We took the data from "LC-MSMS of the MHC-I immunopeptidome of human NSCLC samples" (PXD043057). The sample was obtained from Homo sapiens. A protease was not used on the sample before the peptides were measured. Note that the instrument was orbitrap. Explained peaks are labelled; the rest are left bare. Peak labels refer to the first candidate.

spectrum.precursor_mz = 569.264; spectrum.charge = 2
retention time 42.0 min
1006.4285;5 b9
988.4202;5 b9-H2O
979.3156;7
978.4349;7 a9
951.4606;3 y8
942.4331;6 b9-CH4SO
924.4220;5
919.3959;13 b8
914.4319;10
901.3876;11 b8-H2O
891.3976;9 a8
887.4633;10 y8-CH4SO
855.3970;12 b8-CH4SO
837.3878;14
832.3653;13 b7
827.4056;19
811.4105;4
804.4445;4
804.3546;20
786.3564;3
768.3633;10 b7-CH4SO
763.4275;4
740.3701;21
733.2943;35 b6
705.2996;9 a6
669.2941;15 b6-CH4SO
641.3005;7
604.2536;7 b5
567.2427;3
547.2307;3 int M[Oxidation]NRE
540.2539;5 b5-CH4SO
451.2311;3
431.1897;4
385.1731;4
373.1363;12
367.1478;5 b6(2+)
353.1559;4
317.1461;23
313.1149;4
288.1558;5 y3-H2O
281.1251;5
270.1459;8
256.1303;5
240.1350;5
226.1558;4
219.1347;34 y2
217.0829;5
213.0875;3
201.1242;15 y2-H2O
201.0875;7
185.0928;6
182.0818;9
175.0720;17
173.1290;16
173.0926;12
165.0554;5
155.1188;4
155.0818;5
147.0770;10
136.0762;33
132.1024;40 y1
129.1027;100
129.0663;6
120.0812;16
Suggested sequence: DAM[Oxidation]NREVSSL (confidence 99%)
Modified residues: oxidation on M3
Formula: C44H76N14O19S
Monoisotopic mass: 1136.5132 Da
Intensity explained: 38%
Cleavages seen: 6 of 9
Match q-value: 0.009
Source protein: Myosin-9 (MYH9, P35579)
Position in protein: 1908-1917
Taxon: Homo sapiens
Precursor neutral mass: 1136.513 Da